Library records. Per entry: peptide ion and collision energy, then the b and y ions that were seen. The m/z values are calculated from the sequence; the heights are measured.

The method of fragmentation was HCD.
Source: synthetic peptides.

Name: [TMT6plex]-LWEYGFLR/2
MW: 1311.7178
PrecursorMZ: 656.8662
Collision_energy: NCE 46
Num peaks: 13
175.119 100 y1
288.203 11 y2
343.254 79 b1
435.271 5 y3
492.293 10 y4
529.334 37 b2
655.356 30 y5
658.376 81 b3
784.399 9 y6
821.440 22 b4
878.461 38 b5
970.478 11 y7
1025.529 2 b6

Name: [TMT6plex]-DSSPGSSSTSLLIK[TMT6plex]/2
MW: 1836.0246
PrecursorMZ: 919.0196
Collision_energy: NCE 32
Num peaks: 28
345.197 43 b1
376.276 100 y1
432.229 32 b2
489.360 47 y2
519.261 81 b3
602.444 34 y3
616.314 1 b4
659.893 11 y11^2+
673.335 8 b5
703.409 2 y12^2+
715.528 11 y4
760.367 11 b6
802.560 14 y5
847.399 9 b7
903.608 8 y6
934.432 6 b8
990.640 8 y7
1035.479 6 b9
1077.672 8 y8
1122.511 11 b10
1164.704 4 y9
1221.725 4 y10
1235.595 16 b11
1318.778 35 y11
1348.679 21 b12
1405.810 6 y12
1461.763 15 b13
1492.842 9 y13

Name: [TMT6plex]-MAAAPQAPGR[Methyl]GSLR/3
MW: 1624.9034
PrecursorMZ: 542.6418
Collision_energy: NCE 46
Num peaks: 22
175.119 53 y1
288.203 3 y2
301.690 1 y5^2+
361.211 22 b1
375.235 2 y3
378.727 9 y7^2+
414.246 4 y8^2+
432.257 38 y4
478.275 1 y9^2+
503.285 76 b3
526.802 15 y10^2+
562.320 6 y11^2+
574.322 100 b4
597.839 4 y12^2+
633.357 6 y13^2+
669.861 1 b12^2+
671.375 2 b5
726.403 3 b13^2+
756.448 4 y7
799.433 6 b6
870.471 2 b7
1052.596 3 y10

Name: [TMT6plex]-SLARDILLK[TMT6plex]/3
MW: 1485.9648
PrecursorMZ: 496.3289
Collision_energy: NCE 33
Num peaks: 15
245.184 8 y2^2+
317.202 8 b1
329.216 23 b4^2+
376.276 78 y1
386.729 91 b5^2+
430.286 9 b2
443.271 11 b6^2+
489.360 100 y2
499.813 24 b7^2+
501.323 17 b3
556.355 26 b8^2+
585.892 9 y8^2+
602.444 47 y3
715.528 24 y4
830.555 9 y5

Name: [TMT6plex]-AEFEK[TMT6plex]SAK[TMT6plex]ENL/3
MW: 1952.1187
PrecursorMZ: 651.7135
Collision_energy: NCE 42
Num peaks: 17
132.102 3 y1
246.145 3 y2
301.207 79 b1
430.250 100 b2
532.313 22 b5^2+
575.829 28 b6^2+
577.318 37 b3
611.348 18 b7^2+
624.390 27 y7^2+
688.911 12 y8^2+
706.361 51 b4
732.445 30 y4
762.445 33 y9^2+
803.482 25 y5
826.967 19 y10^2+
890.514 73 y6
1221.688 5 b7

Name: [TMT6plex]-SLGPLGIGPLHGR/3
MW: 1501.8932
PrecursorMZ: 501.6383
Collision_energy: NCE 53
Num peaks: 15
175.119 14 y1
185.103 4 y3^2+
232.140 12 y2
290.172 2 y5^2+
317.202 40 b1
369.199 15 y3
430.286 30 b2
482.283 9 y4
487.308 100 b3
579.336 4 y5
584.361 3 b4
636.358 8 y6
697.445 5 b5
754.466 4 b6
806.463 1 y8

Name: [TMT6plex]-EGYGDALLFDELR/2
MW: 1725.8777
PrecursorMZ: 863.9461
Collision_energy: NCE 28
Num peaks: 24
175.119 31 y1
288.203 69 y2
359.213 31 b1
416.234 11 b2
417.246 83 y3
532.273 7 y4
579.298 16 b3
636.319 6 b4
679.341 10 y5
751.346 100 b5
792.425 6 y6
822.383 17 b6
905.509 7 y7
935.467 26 b7
976.546 77 y8
1048.551 27 b8
1091.573 3 y9
1148.595 11 y10
1195.620 6 b9
1310.647 41 b10
1311.658 19 y11
1368.679 14 y12
1439.689 21 b11
1552.773 6 b12

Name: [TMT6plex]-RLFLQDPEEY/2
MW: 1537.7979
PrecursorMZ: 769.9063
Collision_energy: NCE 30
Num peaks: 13
182.081 5 y1
386.271 1 b1
444.287 4 b5^2+
501.800 100 b6^2+
537.219 10 y4
550.327 3 b7^2+
614.848 12 b8^2+
646.424 1 b3
679.369 14 b9^2+
759.508 2 b4
887.566 3 b5
1002.593 12 b6
1228.689 1 b8

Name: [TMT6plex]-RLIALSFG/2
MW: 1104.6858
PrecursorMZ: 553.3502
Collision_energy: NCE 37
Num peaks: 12
223.108 60 y2
310.140 8 y3
342.242 43 b4^2+
386.271 10 b1
398.784 44 b5^2+
442.300 100 b6^2+
499.355 4 b2
515.834 28 b7^2+
612.439 9 b3
683.477 35 b4
796.561 29 b5
883.593 46 b6

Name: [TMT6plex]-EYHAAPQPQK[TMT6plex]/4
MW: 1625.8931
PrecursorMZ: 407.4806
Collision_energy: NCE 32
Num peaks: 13
301.197 29 y3^2+
330.171 33 b3^2+
365.690 42 b4^2+
376.276 60 y1
401.208 100 b5^2+
449.735 7 b6^2+
504.334 24 y2
513.764 12 b7^2+
522.276 11 b2
601.387 23 y3
659.335 4 b3
730.372 4 b4
801.409 9 b5

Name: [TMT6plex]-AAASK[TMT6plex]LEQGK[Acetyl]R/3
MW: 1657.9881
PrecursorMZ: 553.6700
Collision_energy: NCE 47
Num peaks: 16
175.119 100 y1
301.207 52 b1
372.244 40 b2
402.246 16 y3
443.282 32 b3
444.289 50 b5^2+
500.831 14 b6^2+
530.305 50 y4
565.348 39 y7^2+
629.382 13 b8^2+
644.383 5 y9^2+
657.893 14 b9^2+
659.347 7 y5
679.901 10 y10^2+
742.945 8 b10^2+
772.431 17 y6

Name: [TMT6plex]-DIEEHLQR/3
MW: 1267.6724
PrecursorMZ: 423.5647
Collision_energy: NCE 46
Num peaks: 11
175.119 35 y1
277.164 4 y4^2+
303.178 16 y2
345.197 100 b1
416.262 28 y3
458.281 27 b2
553.320 7 y4
587.324 27 b3
682.363 2 y5
716.366 7 b4
811.406 2 y6